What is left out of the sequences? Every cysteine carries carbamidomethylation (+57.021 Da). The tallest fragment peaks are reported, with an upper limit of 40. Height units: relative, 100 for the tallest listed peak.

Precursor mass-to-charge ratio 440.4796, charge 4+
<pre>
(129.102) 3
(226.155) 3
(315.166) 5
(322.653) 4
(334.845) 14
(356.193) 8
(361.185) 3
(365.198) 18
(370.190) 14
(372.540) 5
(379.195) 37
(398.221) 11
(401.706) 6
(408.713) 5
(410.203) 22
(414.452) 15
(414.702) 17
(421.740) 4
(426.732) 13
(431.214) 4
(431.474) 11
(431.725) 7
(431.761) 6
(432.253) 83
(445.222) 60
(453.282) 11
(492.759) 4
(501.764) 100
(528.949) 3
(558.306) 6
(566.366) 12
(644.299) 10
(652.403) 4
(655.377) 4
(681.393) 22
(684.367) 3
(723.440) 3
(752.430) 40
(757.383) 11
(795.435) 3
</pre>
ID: SSRPDTLLSSEQ[Deamidated]RPGK
Reliability: medium
Annotation: 129.10 y1-H2O, 322.65 b6 2+, 334.85 y9 3+, 370.19 b7-H2O 2+, 372.54 y10 3+, 379.20 b7 2+, 401.71 y7 2+, 426.73 b8-H2O 2+, 445.22 y8 2+, 492.76 y9-H2O 2+, 501.76 y9 2+, 528.95 y14 3+, 558.31 y10 2+, 644.30 b6, 757.38 b7

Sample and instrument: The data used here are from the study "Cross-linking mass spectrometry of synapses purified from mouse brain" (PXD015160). Material from Mus musculus was analysed. Sample conditions: material: hippocampal synaptosomes; treatment: DSSO cross-linking. The peptides result from digestion with trypsin. Spectra from LTQ Orbitrap, fragmentation method CID.